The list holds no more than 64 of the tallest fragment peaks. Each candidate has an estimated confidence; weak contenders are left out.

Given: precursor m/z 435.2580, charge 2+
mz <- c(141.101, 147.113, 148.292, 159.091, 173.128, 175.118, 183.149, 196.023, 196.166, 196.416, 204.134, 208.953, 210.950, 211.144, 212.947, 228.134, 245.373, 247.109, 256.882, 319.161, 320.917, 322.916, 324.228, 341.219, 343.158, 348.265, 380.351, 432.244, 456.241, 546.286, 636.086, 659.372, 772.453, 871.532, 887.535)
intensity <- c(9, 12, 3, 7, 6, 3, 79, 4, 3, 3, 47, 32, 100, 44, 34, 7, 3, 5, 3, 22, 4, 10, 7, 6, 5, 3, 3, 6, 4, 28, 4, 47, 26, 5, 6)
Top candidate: PLINLDGK (almost certain, 99%)
Molecular formula: C39H68N10O12
Theoretical neutral mass: 868.5018 Da
Precursor error: -0.4 ppm
Bond coverage: 7 of 7
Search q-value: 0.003
Source protein: DNA-directed RNA polymerase subunit (rpoa-1, G5ED21)
Position in protein: 740-747
Protein's organism: Caenorhabditis elegans
Precursor neutral mass: 868.501 Da
Peak annotations: 183.149 a2; 659.372 y6; 204.134 y2; 211.144 b2; 546.286 y5; 772.453 y7; 319.161 y3; 147.113 y1; 228.134 internal IN; 324.228 b3; 432.244 y4; 341.219 internal LIN; 343.158 internal NLD

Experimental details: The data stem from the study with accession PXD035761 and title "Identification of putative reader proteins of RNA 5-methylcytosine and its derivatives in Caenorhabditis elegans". The sample derives from Caenorhabditis elegans. The sample: material: whole worm lysate, RNA bait pulldown; time: gravid adult; medium: NGM plates with E. coli HB101. Digestion: trypsin. Analysis was carried out on Q Exactive. Charge deconvolution was applied to those fragments whose charge was readable.